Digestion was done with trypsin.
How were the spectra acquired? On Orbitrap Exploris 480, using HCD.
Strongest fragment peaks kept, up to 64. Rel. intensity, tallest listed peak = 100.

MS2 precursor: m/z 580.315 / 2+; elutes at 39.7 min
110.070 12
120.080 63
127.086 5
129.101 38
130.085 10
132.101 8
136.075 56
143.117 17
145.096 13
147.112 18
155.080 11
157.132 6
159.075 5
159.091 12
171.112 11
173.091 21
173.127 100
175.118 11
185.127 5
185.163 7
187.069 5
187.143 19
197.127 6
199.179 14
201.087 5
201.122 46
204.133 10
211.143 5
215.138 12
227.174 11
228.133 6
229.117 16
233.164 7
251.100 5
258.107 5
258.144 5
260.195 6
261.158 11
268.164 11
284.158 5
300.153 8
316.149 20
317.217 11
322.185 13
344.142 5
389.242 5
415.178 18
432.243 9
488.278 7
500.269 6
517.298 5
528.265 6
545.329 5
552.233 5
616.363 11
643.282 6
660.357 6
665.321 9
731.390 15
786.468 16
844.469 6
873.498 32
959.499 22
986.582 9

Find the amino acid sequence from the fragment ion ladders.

The 2+ precursor ion, m/z 580.315, has neutral mass 1158.615 Da.

The y series is read from the C-terminus and starts from water plus a proton (19.018):
y1 147.112: +128.094 = K
y2 204.133: +57.021 = G
y3 317.217: +113.084 = L/I
y4 432.243: +115.026 = D
y5 545.329: +113.086 = L/I
y6 660.357: +115.028 = D
y7 731.390: +71.033 = A
y8 844.469: +113.079 = L/I
y9 959.499: +115.030 = D
The whole peptide (MH+) lies 200.12 above the last y ion, matching possibly L/I + S, or T + V (order not shown)

Reading the b ions from the N-terminus, with a proton (1.007) as the start:
b2 201.122: +200.115 = possibly L/I + S, or T + V (order not shown)
b3 316.149: +115.027 = D
b5 500.269: +184.120 = possibly A + L/I (order not shown)

Reading, N- to C-terminus: <gap 200.115>DLADLDLGK (unresolved stretches are given as masses). L = Leu or Ile.

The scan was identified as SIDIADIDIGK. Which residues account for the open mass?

200.115 Da is SI, whose residues add up to 200.116.
The peptide's calculated mass is 1158.613 Da.

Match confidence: very high
Peaks accounted for: 129.101 -> y1-H2O, 130.085 -> y1-NH3, 147.112 -> y1, 173.127 -> a2, 201.122 -> b2, 204.133 -> y2, 300.153 -> int(DIA), 316.149 -> b3, 317.217 -> y3, 344.142 -> int(DID), 415.178 -> int(DIAD), 432.243 -> y4, 500.269 -> b5, 545.329 -> y5, 660.357 -> y6, 731.390 -> y7, 844.469 -> y8, 959.499 -> y9